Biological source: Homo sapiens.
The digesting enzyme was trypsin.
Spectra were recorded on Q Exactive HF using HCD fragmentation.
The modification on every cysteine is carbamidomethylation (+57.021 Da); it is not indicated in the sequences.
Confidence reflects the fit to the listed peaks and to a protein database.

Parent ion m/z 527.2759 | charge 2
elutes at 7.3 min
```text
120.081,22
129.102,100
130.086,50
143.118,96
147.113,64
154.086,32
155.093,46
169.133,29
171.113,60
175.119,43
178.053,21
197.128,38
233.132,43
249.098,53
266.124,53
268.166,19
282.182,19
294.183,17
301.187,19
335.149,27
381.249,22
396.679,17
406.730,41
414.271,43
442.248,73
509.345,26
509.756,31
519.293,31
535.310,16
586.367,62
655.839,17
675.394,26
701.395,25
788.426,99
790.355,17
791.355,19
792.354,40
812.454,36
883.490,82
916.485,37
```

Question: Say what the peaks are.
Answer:
175.119 → y1+ +R
586.367 → y6+
701.395 → y7+ +N(deam)
788.426 → y8+ +S
916.485 → y9+ +Q
266.124 → b2+ +HQ
249.098 → b2-NH3+
335.149 → b3-H2O+

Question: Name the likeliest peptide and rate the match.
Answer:
1. HQSN(deam)GAVIAR - 0.98

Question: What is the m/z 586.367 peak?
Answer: The signal at m/z 586.367 corresponds to y6+, namely the last 6 residues (GAVIAR), charge 1+.

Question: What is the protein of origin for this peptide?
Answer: Phosphatidylinositol-3,5-bisphosphate 3-phosphatase MTMR3 (MTMR3, Q13615), residues 225 to 234.